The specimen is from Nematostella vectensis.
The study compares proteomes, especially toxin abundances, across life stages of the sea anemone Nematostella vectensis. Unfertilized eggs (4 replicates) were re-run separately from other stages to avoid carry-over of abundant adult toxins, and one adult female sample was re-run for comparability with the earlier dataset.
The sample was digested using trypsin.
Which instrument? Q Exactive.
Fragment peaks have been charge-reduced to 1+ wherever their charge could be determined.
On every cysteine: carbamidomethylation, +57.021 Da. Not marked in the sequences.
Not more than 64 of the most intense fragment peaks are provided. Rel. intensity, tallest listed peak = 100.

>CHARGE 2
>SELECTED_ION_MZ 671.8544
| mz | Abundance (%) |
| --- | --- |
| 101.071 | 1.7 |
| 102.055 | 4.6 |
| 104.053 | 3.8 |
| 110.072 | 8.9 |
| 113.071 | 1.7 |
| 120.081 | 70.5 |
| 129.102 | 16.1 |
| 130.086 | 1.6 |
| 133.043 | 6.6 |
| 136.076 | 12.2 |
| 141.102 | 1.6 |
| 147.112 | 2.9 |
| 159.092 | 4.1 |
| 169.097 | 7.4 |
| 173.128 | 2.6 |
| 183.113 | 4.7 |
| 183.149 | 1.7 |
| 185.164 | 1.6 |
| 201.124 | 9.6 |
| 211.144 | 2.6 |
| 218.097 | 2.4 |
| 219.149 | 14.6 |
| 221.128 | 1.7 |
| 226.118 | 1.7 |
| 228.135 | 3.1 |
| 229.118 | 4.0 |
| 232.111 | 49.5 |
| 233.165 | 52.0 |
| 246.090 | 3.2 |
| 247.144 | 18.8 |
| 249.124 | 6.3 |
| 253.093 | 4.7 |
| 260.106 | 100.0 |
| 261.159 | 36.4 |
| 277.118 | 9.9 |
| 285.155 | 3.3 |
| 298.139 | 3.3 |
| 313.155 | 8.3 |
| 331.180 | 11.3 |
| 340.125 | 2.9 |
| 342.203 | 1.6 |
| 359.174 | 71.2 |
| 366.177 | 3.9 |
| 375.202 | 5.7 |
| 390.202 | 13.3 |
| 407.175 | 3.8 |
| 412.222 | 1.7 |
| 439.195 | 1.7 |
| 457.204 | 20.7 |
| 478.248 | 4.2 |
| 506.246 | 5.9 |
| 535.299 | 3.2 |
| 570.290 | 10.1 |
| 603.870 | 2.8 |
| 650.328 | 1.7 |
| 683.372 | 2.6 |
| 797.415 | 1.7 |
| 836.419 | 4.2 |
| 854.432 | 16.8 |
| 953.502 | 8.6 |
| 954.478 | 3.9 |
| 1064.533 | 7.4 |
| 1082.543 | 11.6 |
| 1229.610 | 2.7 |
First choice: LFEVGNILHDSV - near certain
Chemical formula: C61H95N15O19
Monoisotopic mass: 1341.6929 Da
Share of listed intensity explained: 40%
Cleavages seen: 8 of 11
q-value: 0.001
Protein: serine--tRNA ligase (NEMVEDRAFT_v1g239510, A7RN37)
Specificity: one end was not made by the enzyme
Interpreted peaks: 457.20 y4; 570.29 y5; 683.37 y6; 797.42 y7; 854.43 y8; 953.50 y9; 1082.54 y10; 1229.61 y11; 261.16 b2; 390.20 b3; 439.20 y4-H2O; 836.42 y8-H2O; 1064.53 y10-H2O; 233.17 a2; 285.16 int. GNI; 340.13 int. HDS; 366.18 int. LHD; 102.06 immonium E; 110.07 immonium H; 120.08 immonium F